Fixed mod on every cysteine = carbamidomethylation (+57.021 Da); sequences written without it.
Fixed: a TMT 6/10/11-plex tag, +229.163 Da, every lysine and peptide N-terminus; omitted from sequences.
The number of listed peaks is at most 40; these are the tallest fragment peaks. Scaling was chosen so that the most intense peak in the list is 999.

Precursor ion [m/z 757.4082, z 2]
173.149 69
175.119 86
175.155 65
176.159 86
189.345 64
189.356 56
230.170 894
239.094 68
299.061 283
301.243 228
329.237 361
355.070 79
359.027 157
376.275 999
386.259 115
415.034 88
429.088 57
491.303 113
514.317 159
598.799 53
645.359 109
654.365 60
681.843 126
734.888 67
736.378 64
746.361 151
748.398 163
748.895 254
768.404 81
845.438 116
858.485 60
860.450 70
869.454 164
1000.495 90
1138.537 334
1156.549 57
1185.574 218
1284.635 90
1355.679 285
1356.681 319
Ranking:
1. VGQMTNYDK (0.99)
Molecular formula: C60[13C]8H110N14[15N]2O20S; Theoretical neutral mass: 1512.8012 Da; Error: +0.4 ppm; Intensity explained: 63%; Cleavages seen: 8 of 8; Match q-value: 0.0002; Taxon: Oceanidesulfovibrio marinus; Stretches of unproven order: none
What each peak is:
y1	376.275
y2	491.303
y3	654.365
y4	768.404
y5	869.454
y6	1000.495
y8	1185.574
b1	329.237
b2	386.259
b3	514.317
b4	645.359
b6	860.450
b8	1138.537
a1	301.243
precursor-H2O^2	748.398
precursor-NH3^2	748.895
cleaved tag	230.170

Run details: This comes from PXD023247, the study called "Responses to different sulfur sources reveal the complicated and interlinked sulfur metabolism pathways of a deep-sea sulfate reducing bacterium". In terms of species, the sample is from Oceanidesulfovibrio marinus. Recorded for this sample: run type: fraction series; strain: CS1; material: cells. Peptides were generated by digestion with trypsin. Fragmentation: HCD; instrument: Q Exactive Plus.